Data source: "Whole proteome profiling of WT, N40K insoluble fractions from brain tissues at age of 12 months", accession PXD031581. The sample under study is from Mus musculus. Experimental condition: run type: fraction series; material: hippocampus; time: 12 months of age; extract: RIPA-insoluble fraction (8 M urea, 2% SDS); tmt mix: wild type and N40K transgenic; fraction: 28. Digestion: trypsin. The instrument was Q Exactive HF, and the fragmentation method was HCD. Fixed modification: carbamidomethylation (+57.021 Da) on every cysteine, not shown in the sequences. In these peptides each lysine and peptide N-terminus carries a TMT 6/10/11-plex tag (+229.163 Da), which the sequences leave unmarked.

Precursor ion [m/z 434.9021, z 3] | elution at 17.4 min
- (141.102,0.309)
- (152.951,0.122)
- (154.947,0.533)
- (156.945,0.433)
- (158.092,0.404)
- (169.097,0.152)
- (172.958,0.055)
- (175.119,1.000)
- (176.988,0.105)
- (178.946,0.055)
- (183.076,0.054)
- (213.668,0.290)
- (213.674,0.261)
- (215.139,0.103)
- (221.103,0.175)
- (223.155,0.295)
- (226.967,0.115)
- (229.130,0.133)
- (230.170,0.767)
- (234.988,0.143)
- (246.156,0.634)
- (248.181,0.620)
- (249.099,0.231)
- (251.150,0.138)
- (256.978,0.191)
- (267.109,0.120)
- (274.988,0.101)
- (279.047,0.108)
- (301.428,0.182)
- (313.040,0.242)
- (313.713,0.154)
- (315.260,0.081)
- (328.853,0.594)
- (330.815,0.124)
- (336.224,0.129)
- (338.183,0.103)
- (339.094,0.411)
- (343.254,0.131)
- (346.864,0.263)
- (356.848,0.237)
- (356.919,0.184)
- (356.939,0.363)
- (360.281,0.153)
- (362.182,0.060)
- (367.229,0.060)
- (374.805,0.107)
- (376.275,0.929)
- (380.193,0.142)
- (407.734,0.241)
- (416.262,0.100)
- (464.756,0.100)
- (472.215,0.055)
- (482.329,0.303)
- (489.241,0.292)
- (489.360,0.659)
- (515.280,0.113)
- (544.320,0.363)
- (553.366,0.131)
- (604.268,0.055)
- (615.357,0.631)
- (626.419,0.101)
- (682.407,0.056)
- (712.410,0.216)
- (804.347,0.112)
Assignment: LRAEDNEAR
Estimated confidence: 99%
Molecular formula: C50[13C]4H92N17[15N]O19 | Theoretical neutral mass: 1301.6891 Da | Error: -3.5 ppm | Bonds covered: 7 of 8 | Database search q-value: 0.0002 | From protein: Serine/threonine-protein kinase Nek1 (Nek1, P51954) | Protein's organism: Mus musculus | Residues whose order the peaks leave open: A3-E4
Fragment annotation: 175.119 (y1), 230.170 (tag ion), 246.156 (y2), 158.092 (y1-NH3), 482.329 (b2-NH3), 489.241 (y4), 407.734 (b5^2+), 229.130 (y2-NH3), 343.254 (b1), 553.366 (b3-NH3), 804.347 (y7), 464.756 (b6^2+), 315.260 (a1), 682.407 (b4-NH3), 604.268 (y5), 472.215 (y4-NH3)